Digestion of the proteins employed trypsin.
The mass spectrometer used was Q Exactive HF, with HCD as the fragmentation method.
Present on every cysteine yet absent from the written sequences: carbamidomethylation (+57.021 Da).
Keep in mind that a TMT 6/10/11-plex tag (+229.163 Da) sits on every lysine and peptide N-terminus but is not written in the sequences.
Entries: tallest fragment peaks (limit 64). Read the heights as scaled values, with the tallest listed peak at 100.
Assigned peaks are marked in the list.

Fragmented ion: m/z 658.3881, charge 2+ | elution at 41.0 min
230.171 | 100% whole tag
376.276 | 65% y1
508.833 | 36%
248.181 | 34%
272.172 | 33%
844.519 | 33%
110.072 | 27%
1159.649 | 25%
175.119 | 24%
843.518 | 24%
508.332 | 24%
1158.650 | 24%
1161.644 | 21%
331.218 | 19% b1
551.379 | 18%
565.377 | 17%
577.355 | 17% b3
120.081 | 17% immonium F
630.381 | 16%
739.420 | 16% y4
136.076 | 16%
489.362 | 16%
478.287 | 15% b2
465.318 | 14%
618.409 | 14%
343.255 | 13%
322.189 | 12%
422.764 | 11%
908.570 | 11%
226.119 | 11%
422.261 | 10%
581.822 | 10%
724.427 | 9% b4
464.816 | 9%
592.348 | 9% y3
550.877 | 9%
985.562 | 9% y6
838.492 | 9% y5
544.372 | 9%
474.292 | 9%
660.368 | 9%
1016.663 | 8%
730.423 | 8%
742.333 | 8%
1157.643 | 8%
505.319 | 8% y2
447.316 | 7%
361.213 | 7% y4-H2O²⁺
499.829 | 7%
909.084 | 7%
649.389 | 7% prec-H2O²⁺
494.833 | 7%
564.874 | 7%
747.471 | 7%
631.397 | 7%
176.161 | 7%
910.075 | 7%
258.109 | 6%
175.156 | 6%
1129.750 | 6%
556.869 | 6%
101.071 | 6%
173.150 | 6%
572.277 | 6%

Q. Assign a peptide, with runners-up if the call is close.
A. TFVFSEK [99%]

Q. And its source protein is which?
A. Sortilin-related receptor (Sorl1, P0DSP1), residues 573 to 579.

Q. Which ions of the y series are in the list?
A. y1, y2, y3, y4, y5 and y6.